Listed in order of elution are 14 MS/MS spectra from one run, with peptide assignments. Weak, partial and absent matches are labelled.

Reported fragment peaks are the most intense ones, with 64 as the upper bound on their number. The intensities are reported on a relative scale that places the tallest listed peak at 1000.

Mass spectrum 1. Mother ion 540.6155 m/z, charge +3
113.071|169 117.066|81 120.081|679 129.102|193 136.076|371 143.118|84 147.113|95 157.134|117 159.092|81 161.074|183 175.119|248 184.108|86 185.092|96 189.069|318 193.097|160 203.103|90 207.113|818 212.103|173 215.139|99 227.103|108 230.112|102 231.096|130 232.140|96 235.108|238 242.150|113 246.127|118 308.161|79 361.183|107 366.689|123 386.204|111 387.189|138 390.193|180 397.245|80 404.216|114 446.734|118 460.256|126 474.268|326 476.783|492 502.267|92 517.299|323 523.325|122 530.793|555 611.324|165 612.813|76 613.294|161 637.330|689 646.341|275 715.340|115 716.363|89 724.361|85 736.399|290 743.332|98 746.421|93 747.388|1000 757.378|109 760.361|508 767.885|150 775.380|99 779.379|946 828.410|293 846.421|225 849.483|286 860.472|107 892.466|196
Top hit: (cam)-SNKPEFITEIQEK
Assignment confidence: very low, 35%
Lower-ranked matches: SNK(cam)PEFITEIQEK (very low, 25%); SNKPE(cam)FITEIQEK (very low, 5%); other (very low, 35%)
These differ only in where the modification sits.
Assignments, taking the likeliest candidate: y(1) = 147.113 | y(3) = 404.216 | y(4) = 517.299 | y(5) = 646.341 | y(6) = 747.388 | y(7) = 860.472 | b(5) = 613.294 | b(6) = 760.361 | y(1)-H2O = 129.102 | y(3)-H2O = 386.204 | y(3)-NH3 = 387.189 | b(6)-NH3 = 743.332 | a(1) = 117.066 | int KPEF = 502.267 | imm(F) = 120.081

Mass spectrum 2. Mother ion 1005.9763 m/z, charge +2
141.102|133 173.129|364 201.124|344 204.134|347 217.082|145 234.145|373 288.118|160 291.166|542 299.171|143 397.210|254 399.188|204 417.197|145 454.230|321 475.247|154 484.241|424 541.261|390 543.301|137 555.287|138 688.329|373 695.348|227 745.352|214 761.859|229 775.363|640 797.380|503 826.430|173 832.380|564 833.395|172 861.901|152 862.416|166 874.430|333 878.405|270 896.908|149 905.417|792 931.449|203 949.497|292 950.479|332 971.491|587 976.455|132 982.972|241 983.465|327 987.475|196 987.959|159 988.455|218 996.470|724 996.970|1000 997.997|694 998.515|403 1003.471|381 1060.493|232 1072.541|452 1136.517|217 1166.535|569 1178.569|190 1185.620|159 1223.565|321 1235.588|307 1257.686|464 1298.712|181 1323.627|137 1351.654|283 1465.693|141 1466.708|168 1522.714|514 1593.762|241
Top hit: SLSEAGNK(cm)YEVSGFSYSK
Assignment confidence: very low, 30%
Lower-ranked matches: other (moderate, 70%)
Assignments: y(2) = 234.145 | y(3) = 397.210 | y(4) = 484.241 | y(6) = 688.329 | y(7) = 775.363 | y(8) = 874.430 | y(9) = 1003.471 | y(10) = 1166.535 | b(2) = 201.124 | b(4) = 417.197 | y(16)-H2O++ = 896.908 | b(4)-H2O = 399.188 | a(2) = 173.129 | prec-H2O++ = 996.970 | int SEA = 288.118

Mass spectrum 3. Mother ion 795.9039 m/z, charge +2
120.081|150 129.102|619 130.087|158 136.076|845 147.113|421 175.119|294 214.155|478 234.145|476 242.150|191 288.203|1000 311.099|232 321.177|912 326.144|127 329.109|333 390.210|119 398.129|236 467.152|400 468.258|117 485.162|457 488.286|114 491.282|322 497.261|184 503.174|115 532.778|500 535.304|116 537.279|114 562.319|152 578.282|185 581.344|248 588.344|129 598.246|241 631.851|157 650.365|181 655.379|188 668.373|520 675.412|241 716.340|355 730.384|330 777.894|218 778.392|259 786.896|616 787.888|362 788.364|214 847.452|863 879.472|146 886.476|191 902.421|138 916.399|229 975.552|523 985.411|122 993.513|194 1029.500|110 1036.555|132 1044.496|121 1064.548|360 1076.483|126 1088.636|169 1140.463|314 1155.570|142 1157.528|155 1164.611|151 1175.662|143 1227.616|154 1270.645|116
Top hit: GN(-nh3)SSSSLKGDLAGISSK
Assignment confidence: moderate, 70%
Lower-ranked matches: other (very low, 30%)
Assignments: y(1) = 147.113 | y(2) = 234.145 | y(3) = 321.177 | y(5) = 491.282 | y(6) = 562.319 | y(7) = 675.412 | y(9) = 847.452 | y(10) = 975.552 | y(11) = 1088.636 | y(12) = 1175.662 | y(13)++ = 631.851 | b(4) = 329.109 | b(6) = 503.174 | b(10) = 916.399 | y(1)-H2O = 129.102 | y(1)-NH3 = 130.087 | b(4)-H2O = 311.099 | b(5)-H2O = 398.129 | b(6)-H2O = 485.162 | b(7)-H2O = 598.246 | prec-H2O++ = 786.896 | int LAG = 242.150

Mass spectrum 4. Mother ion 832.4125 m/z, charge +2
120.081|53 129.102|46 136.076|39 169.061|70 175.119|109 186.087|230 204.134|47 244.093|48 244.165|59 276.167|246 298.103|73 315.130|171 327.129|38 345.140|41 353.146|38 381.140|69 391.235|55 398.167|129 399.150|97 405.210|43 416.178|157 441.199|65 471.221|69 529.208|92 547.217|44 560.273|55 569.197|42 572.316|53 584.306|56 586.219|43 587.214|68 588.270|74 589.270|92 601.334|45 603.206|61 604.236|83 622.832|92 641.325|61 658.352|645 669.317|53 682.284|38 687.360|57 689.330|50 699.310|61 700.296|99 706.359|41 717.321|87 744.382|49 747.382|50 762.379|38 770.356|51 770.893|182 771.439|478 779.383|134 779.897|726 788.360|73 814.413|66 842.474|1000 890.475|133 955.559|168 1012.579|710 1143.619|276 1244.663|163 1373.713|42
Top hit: ANETMGIALGM(cam)IETR
Assignment confidence: moderate, 65%
Lower-ranked matches: other (very low, 35%)
Assignments: y(1) = 175.119 | y(2) = 276.167 | y(3) = 405.210 | y(5) = 706.359 | b(2) = 186.087 | b(3) = 315.130 | b(4) = 416.178 | b(5) = 547.217 | b(6) = 604.236 | b(7) = 717.321 | b(8) = 788.360 | y(5)-NH3 = 689.330 | b(2)-NH3 = 169.061 | b(3)-NH3 = 298.103 | b(4)-H2O = 398.167 | b(4)-NH3 = 399.150 | b(5)-H2O = 529.208 | b(6)-NH3 = 587.214 | b(7)-H2O = 699.310 | b(7)-NH3 = 700.296 | b(8)-H2O = 770.356 | int NET-H2O = 327.129 | int NET = 345.140

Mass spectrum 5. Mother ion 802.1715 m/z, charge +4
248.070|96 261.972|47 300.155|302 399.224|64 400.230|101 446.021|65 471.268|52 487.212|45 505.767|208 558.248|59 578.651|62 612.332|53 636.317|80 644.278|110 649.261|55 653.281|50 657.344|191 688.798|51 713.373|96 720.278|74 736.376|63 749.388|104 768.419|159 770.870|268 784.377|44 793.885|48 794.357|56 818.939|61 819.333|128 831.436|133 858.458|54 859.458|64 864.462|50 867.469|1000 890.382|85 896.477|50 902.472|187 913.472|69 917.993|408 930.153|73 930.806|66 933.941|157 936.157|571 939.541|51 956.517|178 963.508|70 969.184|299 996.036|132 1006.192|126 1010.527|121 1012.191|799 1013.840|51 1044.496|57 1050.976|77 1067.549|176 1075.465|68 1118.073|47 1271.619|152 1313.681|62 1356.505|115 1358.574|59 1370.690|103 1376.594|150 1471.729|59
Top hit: AVEVTNVTREDGVTPTPVREDILNQAPQR selected as M+1
Assignment confidence: very high, 99%
Lower-ranked matches: nothing close
Intensity explained: 60%; Cleavages seen: 16 of 28; Stretches of unproven order: A1-V2, V7-R9, E10-D11, P17-D21, N24-Q25, P27-R29
Assignments: y(3) = 400.230 | y(4) = 471.268 | y(8) = 939.541 | y(13)++ = 768.419 | y(14)++ = 818.939 | y(15)++ = 867.469 | y(15)+++ = 578.651 | y(16)++ = 917.993 | y(16)+++ = 612.332 | y(18)++ = 996.036 | y(20)++ = 1118.073 | y(23)+++ = 864.462 | y(24)+++ = 902.472 | y(25)+++ = 936.157 | y(26)+++ = 969.184 | y(27)+++ = 1012.191 | b(3) = 300.155 | b(4) = 399.224 | b(12) = 1271.619 | b(12)++ = 636.317 | b(13) = 1370.690 | b(14) = 1471.729 | b(14)++ = 736.376 | b(23)+++ = 831.436 | y(15)-H2O++ = 858.458 | b(20)-NH3++ = 1067.549

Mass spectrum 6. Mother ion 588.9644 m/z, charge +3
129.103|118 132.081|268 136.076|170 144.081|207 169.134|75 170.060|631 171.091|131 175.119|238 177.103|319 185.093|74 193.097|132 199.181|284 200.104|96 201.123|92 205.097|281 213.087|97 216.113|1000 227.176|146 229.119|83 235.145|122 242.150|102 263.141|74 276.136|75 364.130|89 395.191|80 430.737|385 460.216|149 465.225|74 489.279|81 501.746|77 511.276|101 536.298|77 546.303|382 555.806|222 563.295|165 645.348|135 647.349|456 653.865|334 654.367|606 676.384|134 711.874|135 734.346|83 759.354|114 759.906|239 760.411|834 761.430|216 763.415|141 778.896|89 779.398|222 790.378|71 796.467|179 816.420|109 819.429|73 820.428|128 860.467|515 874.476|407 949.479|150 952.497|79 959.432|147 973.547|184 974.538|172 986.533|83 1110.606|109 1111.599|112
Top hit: GFAQGTDLNPSLM(ox)QIR selected as M+1
Assignment confidence: very high, 98%
Lower-ranked matches: nothing close
Intensity explained: 19%; Cleavages seen: 8 of 15; Stretches of unproven order: G1-F2, Q4-L8, M13-I15
Assignments: y(1) = 175.119 | y(4) = 563.295 | y(5) = 676.384 | y(6) = 763.415 | y(7) = 860.467 | y(7)++ = 430.737 | b(2) = 205.097 | b(3) = 276.136 | b(8) = 790.378 | y(7)-CH4SO = 796.467 | a(2) = 177.103

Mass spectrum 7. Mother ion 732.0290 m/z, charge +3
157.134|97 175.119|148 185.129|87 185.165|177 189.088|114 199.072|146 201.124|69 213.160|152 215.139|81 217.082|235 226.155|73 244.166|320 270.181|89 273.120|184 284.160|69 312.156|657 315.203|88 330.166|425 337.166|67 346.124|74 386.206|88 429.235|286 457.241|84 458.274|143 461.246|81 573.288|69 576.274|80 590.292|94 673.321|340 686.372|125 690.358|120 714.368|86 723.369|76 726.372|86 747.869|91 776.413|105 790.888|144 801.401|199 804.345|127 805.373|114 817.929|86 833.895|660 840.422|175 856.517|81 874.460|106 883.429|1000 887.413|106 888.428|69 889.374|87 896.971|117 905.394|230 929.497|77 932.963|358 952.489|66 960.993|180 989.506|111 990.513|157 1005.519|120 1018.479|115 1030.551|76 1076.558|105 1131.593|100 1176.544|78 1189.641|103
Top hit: DTLVVGDDTFTTKN(deam)LEEAPK
Assignment confidence: very high, 99%
Lower-ranked matches: nothing close
Intensity explained: 56%; Cleavages seen: 14 of 19; Stretches of unproven order: D1-T2, G6-D7, T9-F10, P19-K20
Assignments: y(2) = 244.166 | y(3) = 315.203 | y(5) = 573.288 | y(6) = 686.372 | y(7) = 801.401 | y(8) = 929.497 | y(9) = 1030.551 | y(10) = 1131.593 | y(12)++ = 690.358 | y(13)++ = 747.869 | y(15)++ = 833.895 | y(16)++ = 883.429 | y(17)++ = 932.963 | y(18)++ = 989.506 | b(2) = 217.082 | b(3) = 330.166 | b(4) = 429.235 | y(2)-H2O = 226.155 | b(2)-H2O = 199.072 | b(3)-H2O = 312.156 | a(2) = 189.088 | int LV-CO = 185.165 | int LV = 213.160 | int TL = 215.139

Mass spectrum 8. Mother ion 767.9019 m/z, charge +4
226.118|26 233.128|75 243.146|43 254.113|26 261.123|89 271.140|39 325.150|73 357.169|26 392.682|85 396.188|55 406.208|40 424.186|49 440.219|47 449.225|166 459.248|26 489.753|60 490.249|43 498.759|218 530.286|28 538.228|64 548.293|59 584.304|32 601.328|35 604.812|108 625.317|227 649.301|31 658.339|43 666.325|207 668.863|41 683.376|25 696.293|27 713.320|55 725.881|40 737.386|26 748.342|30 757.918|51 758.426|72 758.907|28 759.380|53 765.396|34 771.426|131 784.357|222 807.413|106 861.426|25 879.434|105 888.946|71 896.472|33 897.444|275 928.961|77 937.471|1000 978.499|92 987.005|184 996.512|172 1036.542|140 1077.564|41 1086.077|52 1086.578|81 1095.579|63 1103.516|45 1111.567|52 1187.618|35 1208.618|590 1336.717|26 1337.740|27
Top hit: QAAAAGADGALVVVPYYNKPPQDGLAAHFR selected as M+1
Assignment confidence: very high, 99%
Lower-ranked matches: nothing close
Intensity explained: 83%; Cleavages seen: 17 of 29; Stretches of unproven order: Q1-A3, A4-G9, P21-D23, G24-L25, H28-R30
Assignments: y(3) = 459.248 | y(4) = 530.286 | y(5) = 601.328 | y(7) = 771.426 | y(10) = 1111.567 | y(11) = 1208.618 | y(11)++ = 604.812 | y(12) = 1336.717 | y(12)++ = 668.863 | y(13)++ = 725.881 | y(14)++ = 807.413 | y(15)++ = 888.946 | y(16)++ = 937.471 | y(16)+++ = 625.317 | y(17)++ = 987.005 | y(17)+++ = 658.339 | y(18)++ = 1036.542 | y(19)++ = 1086.077 | b(3) = 271.140 | b(9) = 713.320 | b(10) = 784.357 | b(11) = 897.444 | b(12) = 996.512 | b(13) = 1095.579 | y(9)-H2O++ = 498.759 | y(16)-NH3++ = 928.961 | b(3)-NH3 = 254.113 | b(4)-NH3 = 325.150 | b(5)-NH3 = 396.188 | b(9)-NH3 = 696.293 | b(11)-H2O = 879.434 | b(12)-H2O = 978.499 | b(13)-H2O = 1077.564 | a(3) = 243.146 | int PQ = 226.118 | int PY-CO = 233.128 | int PY = 261.123 | int YNK = 406.208 | int PYY = 424.186 | int PYYN = 538.228 | int PYYNK = 666.325 | y(19)++ isotope = 1086.578

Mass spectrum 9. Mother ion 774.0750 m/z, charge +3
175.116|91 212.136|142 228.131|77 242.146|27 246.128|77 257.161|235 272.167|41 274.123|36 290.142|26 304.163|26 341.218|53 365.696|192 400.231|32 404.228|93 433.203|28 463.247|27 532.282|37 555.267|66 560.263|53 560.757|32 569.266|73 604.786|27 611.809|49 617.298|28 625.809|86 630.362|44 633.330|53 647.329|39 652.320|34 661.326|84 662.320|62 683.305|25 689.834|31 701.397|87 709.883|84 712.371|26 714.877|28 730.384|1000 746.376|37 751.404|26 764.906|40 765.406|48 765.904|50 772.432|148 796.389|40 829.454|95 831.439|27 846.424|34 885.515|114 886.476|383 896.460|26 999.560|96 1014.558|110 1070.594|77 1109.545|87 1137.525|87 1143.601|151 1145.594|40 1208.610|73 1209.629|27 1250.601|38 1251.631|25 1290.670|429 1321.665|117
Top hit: C(cam)LNGLK(cm)ETYIALGVPTQSAAR
Assignment confidence: moderate, 65%
Lower-ranked matches: other (very low, 35%)
Assignments: y(1) = 175.116 | y(4) = 404.228 | y(5) = 532.282 | y(6) = 633.330 | y(7) = 730.384 | y(7)++ = 365.696 | y(8) = 829.454 | y(9) = 886.476 | y(10) = 999.560 | y(11) = 1070.594 | b(2) = 274.123 | b(9) = 1137.525 | b(9)++ = 569.266 | b(10) = 1250.601 | b(10)++ = 625.809 | b(11)++ = 661.326 | b(13)++ = 746.376 | y(7)-H2O = 712.371 | b(9)-H2O++ = 560.263 | b(9)-NH3++ = 560.757 | b(10)-NH3++ = 617.298 | b(11)-H2O++ = 652.320 | a(2) = 246.128 | int ALGV = 341.218

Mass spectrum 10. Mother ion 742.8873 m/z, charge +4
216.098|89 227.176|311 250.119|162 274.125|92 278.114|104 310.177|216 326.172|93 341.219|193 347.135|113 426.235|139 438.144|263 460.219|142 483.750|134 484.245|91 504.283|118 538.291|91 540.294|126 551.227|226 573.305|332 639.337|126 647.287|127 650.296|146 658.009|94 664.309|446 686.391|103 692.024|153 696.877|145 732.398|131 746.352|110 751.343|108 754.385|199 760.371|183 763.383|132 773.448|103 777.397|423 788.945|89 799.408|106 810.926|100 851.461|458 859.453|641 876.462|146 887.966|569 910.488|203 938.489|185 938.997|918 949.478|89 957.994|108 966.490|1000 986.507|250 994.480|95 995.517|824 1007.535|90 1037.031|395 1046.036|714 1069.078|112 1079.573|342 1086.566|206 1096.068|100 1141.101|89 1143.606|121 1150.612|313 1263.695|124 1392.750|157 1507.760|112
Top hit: LINYC(cam)LVTGGTGPLDELAIN(deam)GQKEVYK selected as M+2
Assignment confidence: high, 90%
Lower-ranked matches: nothing close
Intensity explained: 83%; Cleavages seen: 20 of 26; Stretches of unproven order: G21-K23, E24-V25, Y26-K27
Assignments: y(2) = 310.177 | y(4) = 538.291 | y(7) = 851.461 | y(7)++ = 426.235 | y(8) = 966.490 | y(8)++ = 483.750 | y(9) = 1079.573 | y(9)++ = 540.294 | y(10) = 1150.612 | y(11) = 1263.695 | y(12) = 1392.750 | y(12)++ = 696.877 | y(13) = 1507.760 | y(13)++ = 754.385 | y(14)++ = 810.926 | y(15)++ = 859.453 | y(15)+++ = 573.305 | y(16)++ = 887.966 | y(17)++ = 938.489 | y(19)++ = 995.517 | y(20)++ = 1046.036 | b(2) = 227.176 | b(3) = 341.219 | b(4) = 504.283 | b(5) = 664.309 | b(6) = 777.397 | b(7) = 876.462 | y(18)-H2O++ = 957.994 | y(19)-H2O++ = 986.507 | y(20)-H2O++ = 1037.031 | y(21)-H2O++ = 1086.566 | y(22)-NH3++ = 1143.606 | b(5)-NH3 = 647.287 | b(6)-NH3 = 760.371 | int TGG = 216.098 | int NY-CO = 250.119 | int C(cam)L = 274.125 | int NY = 278.114 | int PLD = 326.172 | int NYC(cam) = 438.144 | int INYC(cam) = 551.227 | int PLDELA = 639.337 | y(17)++ isotope = 938.997

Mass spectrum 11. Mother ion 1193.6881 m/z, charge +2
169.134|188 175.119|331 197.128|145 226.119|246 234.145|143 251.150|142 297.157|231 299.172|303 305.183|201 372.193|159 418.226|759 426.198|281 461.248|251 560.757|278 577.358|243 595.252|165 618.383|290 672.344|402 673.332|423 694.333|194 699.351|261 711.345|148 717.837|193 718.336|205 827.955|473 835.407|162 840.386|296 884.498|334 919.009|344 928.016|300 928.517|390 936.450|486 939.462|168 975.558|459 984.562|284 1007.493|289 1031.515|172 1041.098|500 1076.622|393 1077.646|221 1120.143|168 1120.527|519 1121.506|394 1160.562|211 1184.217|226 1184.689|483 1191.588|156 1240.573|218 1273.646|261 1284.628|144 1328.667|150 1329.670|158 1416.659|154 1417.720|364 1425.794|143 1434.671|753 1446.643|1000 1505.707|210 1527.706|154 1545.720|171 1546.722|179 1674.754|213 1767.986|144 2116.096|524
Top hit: HLLGRPPINQAEVSAAISLIASK selected as M+1
Assignment confidence: high, 90%
Lower-ranked matches: nothing close
Intensity explained: 26%; Cleavages seen: 9 of 22; Stretches of unproven order: H1-L2, L3-R5, P6-V13, S14-A16, S22-K23
Assignments: y(2) = 234.145 | y(3) = 305.183 | y(6) = 618.383 | b(2) = 251.150 | b(5) = 577.358 | b(13) = 1425.794 | b(16)++ = 827.955 | b(17) = 1767.986 | b(17)++ = 884.498 | b(18)++ = 928.016 | b(19)++ = 984.562 | b(20)++ = 1041.098 | b(21)++ = 1076.622 | b(18)-H2O++ = 919.009 | b(19)-H2O++ = 975.558 | b(18)++ isotope = 928.517

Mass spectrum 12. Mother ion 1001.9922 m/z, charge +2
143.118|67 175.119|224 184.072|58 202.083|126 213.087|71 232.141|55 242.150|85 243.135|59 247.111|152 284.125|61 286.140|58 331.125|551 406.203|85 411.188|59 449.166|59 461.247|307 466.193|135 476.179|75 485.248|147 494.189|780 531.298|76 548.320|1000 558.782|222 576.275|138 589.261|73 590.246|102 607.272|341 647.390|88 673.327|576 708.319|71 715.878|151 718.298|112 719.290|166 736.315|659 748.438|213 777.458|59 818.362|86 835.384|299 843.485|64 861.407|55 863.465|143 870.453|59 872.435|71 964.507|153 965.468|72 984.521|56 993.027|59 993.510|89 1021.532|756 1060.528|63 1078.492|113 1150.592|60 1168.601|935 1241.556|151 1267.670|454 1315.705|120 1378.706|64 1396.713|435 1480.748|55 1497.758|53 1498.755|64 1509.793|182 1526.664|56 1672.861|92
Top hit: (cam)-SGEYLEVFGTDTVPYLR
Assignment confidence: low, 55%
Lower-ranked matches: other (low, 45%)
Assignments: y(1) = 175.119 | y(4) = 548.320 | y(5) = 647.390 | y(6) = 748.438 | y(7) = 863.465 | y(8) = 964.507 | y(9) = 1021.532 | y(10) = 1168.601 | y(11) = 1267.670 | y(12) = 1396.713 | y(13) = 1509.793 | y(14) = 1672.861 | b(2) = 202.083 | b(3) = 331.125 | b(4) = 494.189 | b(5) = 607.272 | b(6) = 736.315 | b(7) = 835.384 | y(4)-NH3 = 531.298 | y(10)-H2O = 1150.592 | y(12)-H2O = 1378.706 | b(2)-H2O = 184.072 | b(4)-H2O = 476.179 | b(5)-H2O = 589.261 | b(6)-H2O = 718.298 | a(4) = 466.193 | a(6) = 708.319 | int LE = 243.135

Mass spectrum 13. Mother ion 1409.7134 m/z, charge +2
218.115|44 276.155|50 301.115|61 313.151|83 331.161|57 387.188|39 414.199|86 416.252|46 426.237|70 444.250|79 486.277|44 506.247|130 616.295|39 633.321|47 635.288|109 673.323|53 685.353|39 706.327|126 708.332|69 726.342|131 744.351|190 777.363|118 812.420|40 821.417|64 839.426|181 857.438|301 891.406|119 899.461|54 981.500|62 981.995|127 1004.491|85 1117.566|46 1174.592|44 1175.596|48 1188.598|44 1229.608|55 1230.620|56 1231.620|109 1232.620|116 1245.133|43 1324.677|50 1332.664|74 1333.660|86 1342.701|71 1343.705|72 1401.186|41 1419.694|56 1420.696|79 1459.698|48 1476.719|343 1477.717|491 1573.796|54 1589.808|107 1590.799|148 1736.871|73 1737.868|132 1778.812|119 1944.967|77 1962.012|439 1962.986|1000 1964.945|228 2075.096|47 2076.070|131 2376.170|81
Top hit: TASALN(deam)GQLPQFIGSTGGLLNAAETEEK
Assignment confidence: very high, 98%
Lower-ranked matches: nothing close
Intensity explained: 64%; Cleavages seen: 20 of 27; Stretches of unproven order: T1-A4, N6-G7, P10-Q11, T25-E26, E27-K28
Assignments: y(2) = 276.155 | y(4) = 506.247 | y(5) = 635.288 | y(6) = 706.327 | y(7) = 777.363 | y(8) = 891.406 | y(9) = 1004.491 | y(10) = 1117.566 | y(11) = 1174.592 | y(12) = 1231.620 | y(13) = 1332.664 | y(14) = 1419.694 | y(15) = 1476.719 | y(16) = 1589.808 | y(17) = 1736.871 | y(19)++ = 981.500 | b(4) = 331.161 | b(5) = 444.250 | b(7) = 616.295 | b(8) = 744.351 | b(9) = 857.438 | b(12) = 1229.608 | b(13) = 1342.701 | y(3)-H2O = 387.188 | y(15)-NH3 = 1459.698 | y(19)-NH3 = 1944.967 | b(4)-H2O = 313.151 | b(5)-H2O = 426.237 | b(8)-H2O = 726.342 | b(9)-H2O = 839.426 | b(13)-H2O = 1324.677 | a(5) = 416.252 | prec-NH3++ = 1401.186 | int N(deam)GQ = 301.115 | int LN(deam)GQ = 414.199 | y(19)++ isotope = 981.995 | y(11) isotope = 1175.596 | b(12) isotope = 1230.620 | y(12) isotope = 1232.620 | y(13) isotope = 1333.660 | b(13) isotope = 1343.705 | y(14) isotope = 1420.696 | y(15) isotope = 1477.717 | y(16) isotope = 1590.799 | y(17) isotope = 1737.868

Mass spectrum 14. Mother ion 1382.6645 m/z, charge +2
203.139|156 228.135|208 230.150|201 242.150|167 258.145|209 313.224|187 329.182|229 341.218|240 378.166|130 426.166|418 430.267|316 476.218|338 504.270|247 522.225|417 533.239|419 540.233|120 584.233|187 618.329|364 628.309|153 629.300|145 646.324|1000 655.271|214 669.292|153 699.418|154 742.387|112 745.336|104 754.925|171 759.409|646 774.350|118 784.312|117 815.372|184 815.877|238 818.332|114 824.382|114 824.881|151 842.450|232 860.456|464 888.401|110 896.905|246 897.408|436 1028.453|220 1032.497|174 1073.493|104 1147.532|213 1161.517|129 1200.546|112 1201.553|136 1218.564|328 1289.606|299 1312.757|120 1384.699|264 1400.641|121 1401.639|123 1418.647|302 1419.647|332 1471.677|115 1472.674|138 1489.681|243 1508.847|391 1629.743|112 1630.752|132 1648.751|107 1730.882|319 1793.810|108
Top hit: (cam)-TVAM(ox)GLLTGDDAAEAGTYFDYVVGALA
Assignment confidence: moderate, 75%
Lower-ranked matches: other (very low, 25%)
Assignments: y(2) = 203.139 | y(5) = 430.267 | b(2) = 258.145 | b(3) = 329.182 | b(4) = 476.218 | b(5) = 533.239 | b(6) = 646.324 | b(7) = 759.409 | b(8) = 860.456 | b(10) = 1032.497 | b(11) = 1147.532 | b(12) = 1218.564 | b(13) = 1289.606 | b(14) = 1418.647 | b(15) = 1489.681 | b(6)-H2O = 628.309 | b(8)-H2O = 842.450 | b(14)-H2O = 1400.641 | b(15)-H2O = 1471.677 | b(17)-H2O = 1629.743 | a(2) = 230.150 | a(6) = 618.329 | int VGA = 228.135 | int GAL = 242.150 | int VGAL = 341.218 | int DYV = 378.166 | int YFD = 426.166 | b(14)-H2O isotope = 1401.639 | b(14) isotope = 1419.647 | b(15)-H2O isotope = 1472.674 | b(17)-H2O isotope = 1630.752

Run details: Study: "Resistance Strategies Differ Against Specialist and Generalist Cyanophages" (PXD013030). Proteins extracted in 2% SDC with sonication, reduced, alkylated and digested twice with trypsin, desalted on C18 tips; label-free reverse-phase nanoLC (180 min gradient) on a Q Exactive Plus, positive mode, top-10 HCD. Sample conditions: organism: Synechococcus; treatment: cyanophage infection. Proteins were cut into peptides with trypsin. Fragmentation by HCD.